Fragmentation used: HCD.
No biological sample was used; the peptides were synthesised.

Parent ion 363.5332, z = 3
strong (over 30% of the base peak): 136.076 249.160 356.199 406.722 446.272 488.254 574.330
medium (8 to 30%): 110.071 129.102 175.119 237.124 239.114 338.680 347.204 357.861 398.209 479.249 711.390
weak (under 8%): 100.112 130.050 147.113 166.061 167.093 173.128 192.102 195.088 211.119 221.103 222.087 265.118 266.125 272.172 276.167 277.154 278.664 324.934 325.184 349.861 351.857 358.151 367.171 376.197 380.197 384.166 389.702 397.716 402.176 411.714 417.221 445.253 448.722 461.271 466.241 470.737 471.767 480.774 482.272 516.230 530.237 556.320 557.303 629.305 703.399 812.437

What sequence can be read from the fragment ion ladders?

Taking the precursor at m/z 363.5332 with its charge of 3+, we get a neutral mass of 1087.578 Da.

The y ladder begins at 19.018 (water plus a proton) and is read from the C-terminus:
y1 175.119: +156.101 = R
y2 276.167: +101.048 = T
y3 347.204: +71.037 = A
y4 446.272: +99.068 = V
y5 574.330: +128.058 = Q
y6 711.390: +137.060 = H
y7 812.437: +101.047 = T
From the last y ion to the whole peptide (MH+): 276.15 = a gap, perhaps L/I + Y

These singly charged ions give only part of the sequence: [276.15]THQVATR.

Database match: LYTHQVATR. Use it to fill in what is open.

Gap 276.15 -> LY (276.147)
Its calculated mass is 1087.577 Da, and the precursor gives 1087.578.

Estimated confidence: 0.99
Labelled peaks: 110.071 -> imm H; 136.076 -> imm Y; 175.119 -> y1; 211.119 -> internal TH-CO; 221.103 -> internal TH-H2O; 237.124 -> internal YT-CO; 239.114 -> internal TH; 249.160 -> a2; 265.118 -> internal YT; 266.125 -> internal HQ; 276.167 -> y2; 277.154 -> b2; 278.664 -> y5-H2O²⁺; 347.204 -> y3; 356.199 -> y6²⁺; 357.861 -> precursor-NH3³⁺; 367.171 -> internal THQ; 384.166 -> internal YTH-H2O; 397.716 -> y7-H2O²⁺; 398.209 -> b7-H2O²⁺; 402.176 -> internal YTH; 406.722 -> y7²⁺; 446.272 -> y4; 466.241 -> internal THQV; 479.249 -> y8-H2O²⁺; 488.254 -> y8²⁺; 530.237 -> internal YTHQ; 556.320 -> y5-H2O; 557.303 -> y5-NH3; 574.330 -> y5; 711.390 -> y6; 812.437 -> y7